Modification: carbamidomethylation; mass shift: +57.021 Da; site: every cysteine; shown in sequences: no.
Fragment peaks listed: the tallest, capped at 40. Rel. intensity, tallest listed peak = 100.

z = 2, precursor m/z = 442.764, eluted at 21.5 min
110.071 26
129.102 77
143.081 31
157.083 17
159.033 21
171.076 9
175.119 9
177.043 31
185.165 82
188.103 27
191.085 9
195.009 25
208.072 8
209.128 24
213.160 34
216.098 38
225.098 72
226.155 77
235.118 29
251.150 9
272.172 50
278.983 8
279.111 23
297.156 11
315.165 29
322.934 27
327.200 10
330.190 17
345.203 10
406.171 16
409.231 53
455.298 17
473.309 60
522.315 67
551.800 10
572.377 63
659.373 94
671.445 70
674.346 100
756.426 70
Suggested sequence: KPHLHPR (prob. 0.99)
Molecular formula: C40H65N15O8
Monoisotopic mass: 883.5141 Da
Species: Homo sapiens
Neutral mass: 883.513 Da
Order taken from the database: none
Annotated peaks: immonium H at 110.071, y1 at 175.119, b2-NH3 at 209.128, b2 at 226.155, y2 at 272.172, y5++ at 330.190, b3-H2O at 345.203, y3 at 409.231, y4 at 522.315, y5 at 659.373, y6 at 756.426

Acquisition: Source organism: Homo sapiens. Acquired with HCD fragmentation.